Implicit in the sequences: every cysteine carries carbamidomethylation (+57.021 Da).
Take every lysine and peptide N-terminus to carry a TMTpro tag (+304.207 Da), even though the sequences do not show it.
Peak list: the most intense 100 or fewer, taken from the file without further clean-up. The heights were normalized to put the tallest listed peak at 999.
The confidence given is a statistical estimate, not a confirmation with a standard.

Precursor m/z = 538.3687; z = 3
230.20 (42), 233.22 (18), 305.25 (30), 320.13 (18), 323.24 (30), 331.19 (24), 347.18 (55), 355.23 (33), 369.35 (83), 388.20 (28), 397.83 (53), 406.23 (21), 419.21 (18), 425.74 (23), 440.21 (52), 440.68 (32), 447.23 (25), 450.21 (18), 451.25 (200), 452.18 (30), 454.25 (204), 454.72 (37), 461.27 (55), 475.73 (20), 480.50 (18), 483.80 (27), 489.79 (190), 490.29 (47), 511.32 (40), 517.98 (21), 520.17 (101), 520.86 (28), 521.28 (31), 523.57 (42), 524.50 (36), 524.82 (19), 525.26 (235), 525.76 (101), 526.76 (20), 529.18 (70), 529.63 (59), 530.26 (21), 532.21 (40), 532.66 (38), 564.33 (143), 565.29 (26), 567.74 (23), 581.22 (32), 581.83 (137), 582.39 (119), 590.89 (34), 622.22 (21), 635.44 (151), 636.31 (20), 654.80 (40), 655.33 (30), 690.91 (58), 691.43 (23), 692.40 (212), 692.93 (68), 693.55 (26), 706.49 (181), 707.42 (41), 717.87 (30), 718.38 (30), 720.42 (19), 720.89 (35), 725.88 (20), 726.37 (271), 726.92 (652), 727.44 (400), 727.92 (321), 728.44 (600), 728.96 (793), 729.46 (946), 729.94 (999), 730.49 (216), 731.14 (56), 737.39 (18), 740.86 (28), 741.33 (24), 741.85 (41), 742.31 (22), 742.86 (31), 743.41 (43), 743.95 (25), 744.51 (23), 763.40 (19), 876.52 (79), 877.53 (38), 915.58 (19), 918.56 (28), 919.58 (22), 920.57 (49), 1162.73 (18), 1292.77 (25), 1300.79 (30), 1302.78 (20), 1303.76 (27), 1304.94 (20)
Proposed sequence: KGLAAIK
How sure: probable, 90%
Other contenders: n/a
Mods: only the fixed ones
Formula: C56[13C]21H136N12[15N]6O17
Calculated monoisotopic mass: 1612.0857 Da
Protein match: Trifunctional purine biosynthetic protein adenosine-3 (GART, P22102)
Protein positions: 405-411
Organism: Homo sapiens
Neutral mass: 1612.084 Da
Stretches of unproven order: G2-L3
Assigned peaks: 525.26 b5 2+, 454.25 b3 2+, 451.25 y1, 489.79 b4 2+, 706.49 y4, 635.44 y3, 564.33 y2, 581.83 b6 2+, 369.35 b1 2+, 876.52 y6, 707.42 y4 isotope, 877.53 y6 isotope, 452.18 y1 isotope, 565.29 y2 isotope, 636.31 y3 isotope, 1162.73 b6

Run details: Organism: Homo sapiens. Recorded for this sample: strain: Ramos; material: cells; extract: streptavidin enrichment of probe-labelled proteins (protein-directed ABPP); method: TMT multiplex, MS3, Orbitrap; multiplexed conditions: DMSO or competitors FWG-1A, FWG-1B, FWG-2A, FWG-2B (50 µM, 3 h) followed by alkyne probes FWG-3A, FWG-3B, FWG-4A, FWG-4B (10 µM, 1 h); fraction: 01. Enzyme used for proteolysis: trypsin. Peptides were fragmented with CID. Fragments were measured at unit resolution, so match them within 0.5 m/z.